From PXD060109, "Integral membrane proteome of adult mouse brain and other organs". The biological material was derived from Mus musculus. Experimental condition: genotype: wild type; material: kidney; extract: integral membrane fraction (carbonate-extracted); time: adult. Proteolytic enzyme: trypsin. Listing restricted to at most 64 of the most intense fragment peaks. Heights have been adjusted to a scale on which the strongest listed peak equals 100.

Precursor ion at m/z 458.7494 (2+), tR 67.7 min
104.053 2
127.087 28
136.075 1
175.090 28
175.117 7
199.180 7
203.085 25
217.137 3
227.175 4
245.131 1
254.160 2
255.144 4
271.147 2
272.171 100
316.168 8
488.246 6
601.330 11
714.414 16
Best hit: AMLLTDPR, high, 99%
PTMs: none | Molecular formula: C39H69N11O12S | Share of listed intensity explained: 88% | Bond coverage: 5 of 7 | Protein: Flavin-containing monooxygenase 1 (Fmo1, P50285) | Protein positions: 451-458 | Protein's organism: Mus musculus | Neutral mass: 915.484 Da | Residues whose order the peaks leave open: A1-M2, T5-D6
Matched peaks:
104.053 2 imm(M)
127.087 28 n/a
136.075 1 n/a
175.090 28 a2
175.117 7 y1
199.180 7 int. LL-CO
203.085 25 b2
217.137 3 int. ML-CO
227.175 4 int. LL
245.131 1 int. ML
254.160 2 y2-H2O
255.144 4 y2-NH3
271.147 2 n/a
272.171 100 y2
316.168 8 b3
488.246 6 y4
601.330 11 y5
714.414 16 y6